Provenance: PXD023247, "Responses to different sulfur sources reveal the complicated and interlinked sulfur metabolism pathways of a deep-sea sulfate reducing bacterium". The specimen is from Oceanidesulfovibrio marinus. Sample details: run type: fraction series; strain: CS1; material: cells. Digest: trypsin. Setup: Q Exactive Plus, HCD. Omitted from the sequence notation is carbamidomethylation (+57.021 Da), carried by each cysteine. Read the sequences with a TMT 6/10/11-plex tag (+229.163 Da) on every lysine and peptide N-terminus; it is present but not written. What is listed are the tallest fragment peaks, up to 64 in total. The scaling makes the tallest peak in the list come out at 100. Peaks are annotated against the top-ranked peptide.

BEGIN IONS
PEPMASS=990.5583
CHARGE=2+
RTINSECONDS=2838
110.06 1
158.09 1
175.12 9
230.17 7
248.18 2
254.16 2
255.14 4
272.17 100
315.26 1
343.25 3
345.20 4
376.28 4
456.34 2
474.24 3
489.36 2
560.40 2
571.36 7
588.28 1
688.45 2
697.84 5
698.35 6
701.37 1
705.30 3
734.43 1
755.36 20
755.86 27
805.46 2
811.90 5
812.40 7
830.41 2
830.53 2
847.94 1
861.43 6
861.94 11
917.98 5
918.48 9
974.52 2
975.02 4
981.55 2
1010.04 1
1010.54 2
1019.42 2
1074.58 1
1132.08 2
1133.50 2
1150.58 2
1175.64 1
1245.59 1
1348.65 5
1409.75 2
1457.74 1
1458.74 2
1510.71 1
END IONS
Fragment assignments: 230.17: cleaved tag, 315.26: a1, 343.25: b1, 376.28: y1, 456.34: b2, 489.36: y2, 560.40: y3, 571.36: b3, 688.45: y5, 734.43: b4, 805.46: b5, 830.53: y7, 981.55: parent-H2O²⁺, 1150.58: b8, 1175.64: y10, 1409.75: y12
Top candidate: LLDYATEDAAGAALK (0.90)
Mods: only the fixed ones | Chemical formula: C83[13C]8H148N18[15N]2O28 | Calculated mass: 1979.0981 Da | Precursor error: +2.0 ppm | Explained intensity: 14% | Backbone bonds with an ion: 10 of 14 | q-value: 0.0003